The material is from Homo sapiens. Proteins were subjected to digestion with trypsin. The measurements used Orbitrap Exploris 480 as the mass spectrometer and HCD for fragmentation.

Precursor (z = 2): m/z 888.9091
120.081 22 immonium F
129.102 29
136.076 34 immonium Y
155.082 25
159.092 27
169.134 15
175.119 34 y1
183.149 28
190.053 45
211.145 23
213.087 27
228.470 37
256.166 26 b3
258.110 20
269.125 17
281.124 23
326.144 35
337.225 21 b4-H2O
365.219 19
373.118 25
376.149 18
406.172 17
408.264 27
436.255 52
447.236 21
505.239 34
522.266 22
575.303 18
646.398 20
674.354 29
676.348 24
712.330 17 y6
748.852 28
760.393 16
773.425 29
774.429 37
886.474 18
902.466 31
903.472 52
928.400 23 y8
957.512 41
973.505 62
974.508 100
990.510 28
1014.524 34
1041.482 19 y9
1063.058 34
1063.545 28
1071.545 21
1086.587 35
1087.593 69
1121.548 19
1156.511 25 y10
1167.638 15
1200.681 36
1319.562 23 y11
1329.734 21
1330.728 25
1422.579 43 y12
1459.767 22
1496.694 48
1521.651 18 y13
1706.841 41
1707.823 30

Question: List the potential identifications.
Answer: AAIVCYDLTDSSSFER (0.99)
Likely also present: TSQEELLAEVVQGQSR/2 at m/z 887.45, with y6 674.354, y7 773.425, y8 902.466, y9 973.505, y10 1086.587